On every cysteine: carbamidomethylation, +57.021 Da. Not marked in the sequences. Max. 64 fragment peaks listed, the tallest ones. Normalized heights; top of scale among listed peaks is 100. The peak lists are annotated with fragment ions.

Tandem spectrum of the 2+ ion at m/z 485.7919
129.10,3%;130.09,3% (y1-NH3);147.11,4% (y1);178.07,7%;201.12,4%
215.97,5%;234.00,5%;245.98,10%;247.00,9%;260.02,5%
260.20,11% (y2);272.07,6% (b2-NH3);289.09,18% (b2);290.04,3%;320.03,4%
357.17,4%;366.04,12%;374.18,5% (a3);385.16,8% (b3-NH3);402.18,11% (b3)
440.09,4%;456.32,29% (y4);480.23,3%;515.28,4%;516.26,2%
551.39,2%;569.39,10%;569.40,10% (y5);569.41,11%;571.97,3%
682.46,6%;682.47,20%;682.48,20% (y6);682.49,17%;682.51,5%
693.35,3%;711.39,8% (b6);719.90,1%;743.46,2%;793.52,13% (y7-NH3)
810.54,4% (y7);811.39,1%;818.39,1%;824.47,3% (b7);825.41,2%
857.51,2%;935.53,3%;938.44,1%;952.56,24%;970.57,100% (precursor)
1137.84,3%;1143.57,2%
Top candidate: CQILPVIK
Match probability: 0.99
Mods: only the fixed ones
Elemental formula: C44H79N11O11S
Error: +1.2 ppm
Source protein: Myoferlin (D915_000973, A0A4E0RXP6)
Neutral mass: 969.569 Da
Order taken from the database: P5-V6

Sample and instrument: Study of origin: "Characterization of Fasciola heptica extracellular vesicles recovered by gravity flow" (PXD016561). The biological material was derived from Fasciola hepatica. The study characterises the protein cargo of extracellular vesicles released in vitro by adult Fasciola hepatica and isolated by a gravity flow dialysis method, comparing it with vesicles from differential centrifugation, and tests their immunomodulatory effects on murine dendritic cells. The deposited data are a shotgun proteomics identification of the gravity-flow vesicles. For digestion, trypsin was used.